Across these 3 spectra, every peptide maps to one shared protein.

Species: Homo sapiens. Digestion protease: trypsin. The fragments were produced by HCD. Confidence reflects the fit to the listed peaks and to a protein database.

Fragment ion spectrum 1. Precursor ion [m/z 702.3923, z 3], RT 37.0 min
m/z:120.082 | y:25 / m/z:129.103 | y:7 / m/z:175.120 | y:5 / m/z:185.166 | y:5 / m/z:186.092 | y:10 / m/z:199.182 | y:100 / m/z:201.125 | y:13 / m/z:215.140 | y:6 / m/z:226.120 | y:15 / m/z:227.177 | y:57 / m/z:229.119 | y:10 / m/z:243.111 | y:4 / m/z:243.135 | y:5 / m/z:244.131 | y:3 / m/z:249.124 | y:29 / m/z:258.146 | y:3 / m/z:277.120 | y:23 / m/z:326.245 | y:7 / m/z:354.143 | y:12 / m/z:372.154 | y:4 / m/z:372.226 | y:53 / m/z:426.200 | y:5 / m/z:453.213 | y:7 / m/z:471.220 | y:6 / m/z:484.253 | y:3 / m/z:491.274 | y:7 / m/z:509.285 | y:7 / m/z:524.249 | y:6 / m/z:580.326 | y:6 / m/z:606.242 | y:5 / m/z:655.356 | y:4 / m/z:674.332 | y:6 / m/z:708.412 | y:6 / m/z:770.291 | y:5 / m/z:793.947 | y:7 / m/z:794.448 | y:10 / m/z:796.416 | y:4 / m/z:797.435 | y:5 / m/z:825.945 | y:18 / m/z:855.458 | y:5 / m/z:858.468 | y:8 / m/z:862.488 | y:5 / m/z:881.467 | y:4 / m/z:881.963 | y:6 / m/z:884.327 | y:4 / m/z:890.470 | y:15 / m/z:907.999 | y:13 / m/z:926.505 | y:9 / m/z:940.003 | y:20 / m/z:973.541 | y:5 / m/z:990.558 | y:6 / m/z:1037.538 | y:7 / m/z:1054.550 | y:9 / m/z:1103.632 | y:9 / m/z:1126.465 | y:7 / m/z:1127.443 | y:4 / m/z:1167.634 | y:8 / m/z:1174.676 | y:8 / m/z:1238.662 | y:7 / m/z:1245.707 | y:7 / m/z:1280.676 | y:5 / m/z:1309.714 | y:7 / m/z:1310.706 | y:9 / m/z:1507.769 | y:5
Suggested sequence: IIVEGGGAVAALQAM[+15.9949]KAHPQK
How sure: very strong
Ion assignments: y1-H2O (129.103); a2 (199.182); internal VE-CO (201.125); internal PQ (226.120); b2 (227.177); internal VE (229.119); internal GGGA (243.111); y2-NH3 (258.146); b3 (326.245); y3 (372.226); y4-H2O (491.274); y4 (509.285); y5 (580.326); y12++ (655.356); y6 (708.412); y17-CH4SO++ (793.947); y17-CH4SO++ isotope (794.448); y16++ (797.435); y17++ (825.945); y7 (855.458); b18-H2O++ (858.468); y8-CH4SO (862.488); y18-H2O++ (881.467); y18-NH3++ (881.963); y18++ (890.470); y19-CH4SO++ (907.999); y19++ (940.003); y9-CH4SO (990.558); y9-NH3 (1037.538); y9 (1054.550); y10-CH4SO (1103.632); y10 (1167.634); y11-CH4SO (1174.676); y11 (1238.662); y12-CH4SO (1245.707); y12 (1309.714); y12 isotope (1310.706)

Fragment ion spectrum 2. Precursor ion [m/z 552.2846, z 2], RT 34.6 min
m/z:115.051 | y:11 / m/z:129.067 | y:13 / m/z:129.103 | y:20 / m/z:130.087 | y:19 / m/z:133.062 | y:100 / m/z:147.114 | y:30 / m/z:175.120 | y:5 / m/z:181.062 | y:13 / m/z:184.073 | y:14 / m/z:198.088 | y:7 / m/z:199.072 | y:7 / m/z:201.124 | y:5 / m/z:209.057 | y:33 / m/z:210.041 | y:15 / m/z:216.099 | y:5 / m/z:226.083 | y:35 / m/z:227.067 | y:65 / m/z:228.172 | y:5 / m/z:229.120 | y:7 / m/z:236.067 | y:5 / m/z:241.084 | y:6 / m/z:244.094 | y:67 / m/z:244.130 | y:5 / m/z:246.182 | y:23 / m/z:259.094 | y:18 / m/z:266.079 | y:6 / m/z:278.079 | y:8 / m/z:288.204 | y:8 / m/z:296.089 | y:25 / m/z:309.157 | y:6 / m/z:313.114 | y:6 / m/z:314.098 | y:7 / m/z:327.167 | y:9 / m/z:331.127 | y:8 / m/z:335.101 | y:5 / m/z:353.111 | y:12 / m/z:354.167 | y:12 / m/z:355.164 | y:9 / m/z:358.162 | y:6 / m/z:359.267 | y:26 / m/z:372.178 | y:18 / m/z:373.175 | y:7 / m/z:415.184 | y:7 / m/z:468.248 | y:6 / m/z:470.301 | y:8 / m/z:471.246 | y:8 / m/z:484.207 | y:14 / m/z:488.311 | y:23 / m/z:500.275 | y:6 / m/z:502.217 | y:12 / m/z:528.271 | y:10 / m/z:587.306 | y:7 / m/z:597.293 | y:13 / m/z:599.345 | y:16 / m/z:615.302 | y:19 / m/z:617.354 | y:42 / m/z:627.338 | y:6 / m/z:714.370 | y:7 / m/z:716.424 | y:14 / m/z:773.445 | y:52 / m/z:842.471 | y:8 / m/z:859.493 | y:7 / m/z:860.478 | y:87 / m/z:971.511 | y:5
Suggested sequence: DQSGVQ[+0.9840]ELVK
How sure: very strong
Ion assignments: y1-H2O (129.103); y1-NH3 (130.087); y1 (147.114); internal VQ[+0.9840]-CO (201.124); a2 (216.099); b2-H2O (226.083); b2-NH3 (227.067); y2-H2O (228.172); internal VQ[+0.9840] (229.120); internal Q[+0.9840]E-H2O (241.084); b2 (244.094); internal SGV (244.130); y2 (246.182); internal Q[+0.9840]E (259.094); b3-H2O (313.114); b3-NH3 (314.098); b3 (331.127); internal Q[+0.9840]EL-H2O (354.167); internal VQ[+0.9840]E (358.162); y3 (359.267); internal Q[+0.9840]EL (372.178); internal SGVQ[+0.9840] (373.175); internal GVQ[+0.9840]E (415.184); y4-H2O (470.301); internal VQ[+0.9840]EL (471.246); y4 (488.311); y5-H2O (599.345); y5 (617.354); y6 (716.424); y7 (773.445); y8-H2O (842.471); y8 (860.478); y9-NH3 (971.511)

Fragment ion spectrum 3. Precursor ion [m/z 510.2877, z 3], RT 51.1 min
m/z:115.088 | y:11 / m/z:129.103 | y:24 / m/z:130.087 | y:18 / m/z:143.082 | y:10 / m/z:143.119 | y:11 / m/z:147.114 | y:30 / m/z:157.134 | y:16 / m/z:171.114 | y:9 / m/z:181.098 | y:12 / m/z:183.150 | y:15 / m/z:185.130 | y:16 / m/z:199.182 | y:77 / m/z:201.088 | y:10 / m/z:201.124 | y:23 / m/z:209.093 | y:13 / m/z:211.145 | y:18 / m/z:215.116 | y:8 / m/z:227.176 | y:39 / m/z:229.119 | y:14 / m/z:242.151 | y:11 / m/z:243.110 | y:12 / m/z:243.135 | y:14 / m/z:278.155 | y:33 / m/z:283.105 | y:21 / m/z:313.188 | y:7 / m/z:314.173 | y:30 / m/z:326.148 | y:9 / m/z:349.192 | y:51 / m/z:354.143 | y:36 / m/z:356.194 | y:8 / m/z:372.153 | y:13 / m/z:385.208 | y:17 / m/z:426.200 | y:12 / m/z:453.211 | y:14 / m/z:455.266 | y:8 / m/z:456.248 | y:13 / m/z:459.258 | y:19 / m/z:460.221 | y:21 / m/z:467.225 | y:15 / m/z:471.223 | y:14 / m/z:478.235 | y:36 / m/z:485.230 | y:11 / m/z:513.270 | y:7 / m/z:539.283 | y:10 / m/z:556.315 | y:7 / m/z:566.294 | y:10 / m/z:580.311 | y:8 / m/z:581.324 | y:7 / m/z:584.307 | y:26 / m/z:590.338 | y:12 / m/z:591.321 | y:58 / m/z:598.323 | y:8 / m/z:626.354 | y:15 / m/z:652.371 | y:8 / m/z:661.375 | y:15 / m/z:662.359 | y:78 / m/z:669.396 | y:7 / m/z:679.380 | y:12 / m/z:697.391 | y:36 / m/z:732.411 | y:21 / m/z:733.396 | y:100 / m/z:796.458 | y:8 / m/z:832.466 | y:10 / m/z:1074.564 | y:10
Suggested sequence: IIVEGGGAVAALQ[+0.9840]AMK
How sure: very strong
Ion assignments: internal AA-CO (115.088); y1-H2O (129.103); y1-NH3 (130.087); internal AA (143.082); internal AV-CO (143.119); y1 (147.114); internal AL-CO (157.134); internal AV (171.114); internal AL (185.130); a2 (199.182); internal Q[+0.9840]A (201.088); internal VE-CO (201.124); b2 (227.176); internal VE (229.119); internal AVA (242.151); internal GGGA (243.110); internal LQ[+0.9840] (243.135); y2 (278.155); internal AVAA (313.188); internal ALQ[+0.9840] (314.173); y3 (349.192); internal AALQ[+0.9840] (385.208); y4-H2O (460.221); y4 (478.235); y5 (591.321); b7 (626.354); y6 (662.359); a8 (669.396); b8-H2O (679.380); b8 (697.391); y7 (733.396); b9 (796.458); y8 (832.466); y12 (1074.564)

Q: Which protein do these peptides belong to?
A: Armadillo repeat-containing protein 6 (ARMC6, Q6NXE6).

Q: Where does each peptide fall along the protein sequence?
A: DQSGVQELVK (336-345), IIVEGGGAVAALQAMK (407-422), IIVEGGGAVAALQAMKAHPQK (407-427).

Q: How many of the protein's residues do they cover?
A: Coverage 6% (31/501 residues).